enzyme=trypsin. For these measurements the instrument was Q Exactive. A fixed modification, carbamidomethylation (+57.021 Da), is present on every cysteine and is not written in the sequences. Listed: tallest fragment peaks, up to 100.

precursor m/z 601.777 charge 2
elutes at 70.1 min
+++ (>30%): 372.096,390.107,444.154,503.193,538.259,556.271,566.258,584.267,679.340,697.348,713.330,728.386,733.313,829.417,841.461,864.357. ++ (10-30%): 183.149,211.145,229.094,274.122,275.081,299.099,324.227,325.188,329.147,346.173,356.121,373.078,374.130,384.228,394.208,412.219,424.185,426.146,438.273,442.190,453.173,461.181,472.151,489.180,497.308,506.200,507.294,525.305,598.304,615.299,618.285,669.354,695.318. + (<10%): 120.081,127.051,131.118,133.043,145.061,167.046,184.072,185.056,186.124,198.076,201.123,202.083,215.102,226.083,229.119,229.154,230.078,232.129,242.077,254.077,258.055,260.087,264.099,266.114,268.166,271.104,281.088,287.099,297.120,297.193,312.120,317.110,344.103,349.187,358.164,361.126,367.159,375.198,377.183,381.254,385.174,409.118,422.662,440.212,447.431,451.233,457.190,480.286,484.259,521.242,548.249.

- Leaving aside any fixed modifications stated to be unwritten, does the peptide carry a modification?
  No, there is none to report.

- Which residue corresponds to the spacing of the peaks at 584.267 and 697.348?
  Observed difference: 113.081. Matching residue: leucine or isoleucine (L/I). Residue mass: 113.084.

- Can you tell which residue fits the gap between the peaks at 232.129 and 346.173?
  That is a gap of 114.044, so it matches asparagine (N) (residue mass 114.043).

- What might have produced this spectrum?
  GDSGGPLLCNNV
P(correct): 99%
Close rivals: -

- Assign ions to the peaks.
  immonium C(cam) at 133.043, a2 at 145.061, SGG-H2O internal at 184.072, SGG internal at 202.083, y2-NH3 at 215.102, y2 at 232.129, b3-H2O at 242.077, b3 at 260.087, GPL internal at 268.166, b4-H2O at 299.099, b4 at 317.110, PLL internal at 324.227, GGPL internal at 325.188, y3-NH3 at 329.147, y3 at 346.173, b5-H2O at 356.121, b5 at 374.130, b6-H2O at 453.173, PLLC internal at 484.259, y4-NH3 at 489.180, y4 at 506.200, a7 at 556.271, b7-H2O at 566.258, b7 at 584.267, PLLCN internal at 598.304, a8 at 669.354, b8-H2O at 679.340, b8 at 697.348, y7 at 829.417